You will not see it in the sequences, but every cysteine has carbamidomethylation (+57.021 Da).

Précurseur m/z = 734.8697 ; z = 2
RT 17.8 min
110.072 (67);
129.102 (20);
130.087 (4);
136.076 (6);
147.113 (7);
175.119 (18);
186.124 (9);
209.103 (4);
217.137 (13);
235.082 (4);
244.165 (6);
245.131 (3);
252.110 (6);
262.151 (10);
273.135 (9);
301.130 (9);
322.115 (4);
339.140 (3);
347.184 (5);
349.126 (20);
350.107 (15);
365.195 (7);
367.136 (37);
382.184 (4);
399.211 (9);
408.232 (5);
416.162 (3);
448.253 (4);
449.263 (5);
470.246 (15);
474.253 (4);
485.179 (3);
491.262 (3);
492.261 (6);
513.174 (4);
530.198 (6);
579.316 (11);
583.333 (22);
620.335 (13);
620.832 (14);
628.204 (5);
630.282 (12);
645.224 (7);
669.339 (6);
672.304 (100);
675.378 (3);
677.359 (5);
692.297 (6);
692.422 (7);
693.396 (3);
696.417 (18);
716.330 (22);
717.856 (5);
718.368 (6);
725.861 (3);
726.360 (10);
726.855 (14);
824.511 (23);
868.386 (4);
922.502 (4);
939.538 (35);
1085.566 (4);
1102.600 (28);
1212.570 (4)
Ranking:
1) N[+0.9840]NHYDKILAHSR [moderate]
2) NN[+0.9840]HYDKILAHSR [very low]
Protein: Periostin (POSTN, Q15063)
Precursor neutral mass: 1467.725 Da
Annotated peaks (top candidate):
m/z 175.119: y1
m/z 262.151: y2
m/z 399.211: y3
m/z 470.246: y4
m/z 583.333: y5
m/z 696.417: y6
m/z 824.511: y7
m/z 939.538: y8
m/z 1102.600: y9
m/z 620.335: y10++
m/z 677.359: y11++
m/z 367.136: b3
m/z 530.198: b4
m/z 645.224: b5
m/z 382.184: y3-NH3
m/z 922.502: y8-NH3
m/z 1085.566: y9-NH3
m/z 349.126: b3-H2O
m/z 350.107: b3-NH3
m/z 513.174: b4-NH3
m/z 628.204: b5-NH3
m/z 868.386: b7-H2O
m/z 339.140: a3
m/z 725.861: precursor-H2O++
m/z 726.360: precursor-NH3++
m/z 209.103: internal-AH
m/z 252.110: internal-NH
m/z 273.135: internal-HY-CO
m/z 301.130: internal-HY
m/z 110.072: immonium H
m/z 136.076: immonium Y
m/z 620.832: y10++ isotope
m/z 726.855: precursor-NH3++ isotope

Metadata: Taxon: Homo sapiens. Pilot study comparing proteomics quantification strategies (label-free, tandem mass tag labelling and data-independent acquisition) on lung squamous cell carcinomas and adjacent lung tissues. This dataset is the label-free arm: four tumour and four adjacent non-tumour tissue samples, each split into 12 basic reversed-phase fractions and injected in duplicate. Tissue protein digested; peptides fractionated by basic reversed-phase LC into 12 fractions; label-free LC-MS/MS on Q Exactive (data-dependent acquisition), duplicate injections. Sample details: material: lung tissue; clinical group: lung squamous cell carcinoma tumor; method: label-free LC-MS/MS, Q Exactive, basic reversed-phase fractionation; fraction: bRPLC fraction 12. These are HCD spectra.